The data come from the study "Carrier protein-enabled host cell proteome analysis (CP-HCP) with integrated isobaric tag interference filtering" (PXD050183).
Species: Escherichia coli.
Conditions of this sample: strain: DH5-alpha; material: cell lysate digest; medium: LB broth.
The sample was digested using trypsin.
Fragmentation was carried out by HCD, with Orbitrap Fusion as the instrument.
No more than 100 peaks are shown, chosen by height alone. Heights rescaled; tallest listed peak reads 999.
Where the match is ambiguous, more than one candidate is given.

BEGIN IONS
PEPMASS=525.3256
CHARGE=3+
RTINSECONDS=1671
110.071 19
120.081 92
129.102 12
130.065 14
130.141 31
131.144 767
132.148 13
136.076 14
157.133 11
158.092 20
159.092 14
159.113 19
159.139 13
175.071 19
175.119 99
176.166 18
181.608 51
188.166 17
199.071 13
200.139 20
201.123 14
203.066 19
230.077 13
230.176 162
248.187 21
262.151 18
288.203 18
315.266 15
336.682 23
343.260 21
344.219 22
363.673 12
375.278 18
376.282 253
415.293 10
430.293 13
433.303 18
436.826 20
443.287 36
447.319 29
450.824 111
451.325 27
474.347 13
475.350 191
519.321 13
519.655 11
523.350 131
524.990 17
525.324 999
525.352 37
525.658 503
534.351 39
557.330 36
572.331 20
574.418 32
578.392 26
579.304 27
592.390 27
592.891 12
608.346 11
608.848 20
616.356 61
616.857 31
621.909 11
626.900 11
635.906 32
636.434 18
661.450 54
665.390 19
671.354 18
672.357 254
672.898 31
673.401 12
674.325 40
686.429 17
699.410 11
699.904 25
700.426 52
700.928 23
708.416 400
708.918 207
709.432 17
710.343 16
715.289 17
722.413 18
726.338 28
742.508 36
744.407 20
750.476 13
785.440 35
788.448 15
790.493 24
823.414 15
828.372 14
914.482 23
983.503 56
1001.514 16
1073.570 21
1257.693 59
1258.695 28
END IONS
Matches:
#1 [+229.1629]-ISLK[+229.1629]PWSER	99%
PTMs: a TMT 6/10/11-plex tag on the N-terminus and a TMT 6/10/11-plex tag on K4
Theoretical neutral mass: 1572.9394 Da
Error: +9.9 ppm
Matched intensity: 48%
Bonds covered: 6 of 8
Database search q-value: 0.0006
Precursor neutral mass: 1572.955 Da
Termini: one end was not made by the enzyme
Peak annotations:
130.141	tag reporter
131.144	tag reporter
132.148	tag reporter isotope
158.092	y1-NH3
159.092	imm(W)
175.119	y1
315.266	a1
343.260	b1
430.293	b2
450.824	b4(2+)
451.325	b4(2+) isotope
519.321	parent-H2O(3+)
519.655	parent-H2O(3+) isotope
525.324	parent(3+)
525.658	parent(3+) isotope
592.390	b6(2+)
592.891	b6(2+) isotope
616.356	y8(2+)
616.857	y8(2+) isotope
626.900	b7-H2O(2+)
635.906	b7(2+)
674.325	y5
700.426	b8(2+)
700.928	b8(2+) isotope